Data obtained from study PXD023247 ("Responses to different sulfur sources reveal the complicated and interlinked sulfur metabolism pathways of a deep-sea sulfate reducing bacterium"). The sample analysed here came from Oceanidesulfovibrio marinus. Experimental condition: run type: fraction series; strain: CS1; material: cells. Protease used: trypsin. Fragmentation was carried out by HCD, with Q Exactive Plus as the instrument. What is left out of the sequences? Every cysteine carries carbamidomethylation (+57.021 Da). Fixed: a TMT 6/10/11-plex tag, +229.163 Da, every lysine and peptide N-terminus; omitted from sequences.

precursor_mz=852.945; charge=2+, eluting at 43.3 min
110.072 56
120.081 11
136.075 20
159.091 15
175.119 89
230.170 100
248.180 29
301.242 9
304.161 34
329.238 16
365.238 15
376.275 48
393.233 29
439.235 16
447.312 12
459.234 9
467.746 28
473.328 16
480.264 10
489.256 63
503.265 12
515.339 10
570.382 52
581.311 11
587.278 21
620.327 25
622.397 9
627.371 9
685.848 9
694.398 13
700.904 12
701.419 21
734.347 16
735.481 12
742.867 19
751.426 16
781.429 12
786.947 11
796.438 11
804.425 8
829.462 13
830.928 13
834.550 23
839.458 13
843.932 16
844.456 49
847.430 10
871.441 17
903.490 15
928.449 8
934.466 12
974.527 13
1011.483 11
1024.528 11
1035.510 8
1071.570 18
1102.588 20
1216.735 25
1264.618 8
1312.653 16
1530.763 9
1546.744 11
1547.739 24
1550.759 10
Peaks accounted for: y1 +R = 175.119; y2 +E = 304.161; y8 = 1011.483; y11 +STL = 1312.653; b1 +Y = 393.233; b2 +S = 480.264; b3 +T = 581.311; b4 +L = 694.398; b5 +S = 781.429; b7 +WG = 1024.528; b11 = 1530.763; a1 = 365.238; precursor-H2O²⁺ = 843.932; immonium Y = 136.075; immonium W = 159.091; cleaved tag = 230.170
Interpretation: YSTLSWGYTLER [99%]
Explained intensity: 31%; Protein match: Outer membrane protein assembly factor BamA (bamA, A0A6P1ZCM2); Neutral mass: 1703.875 Da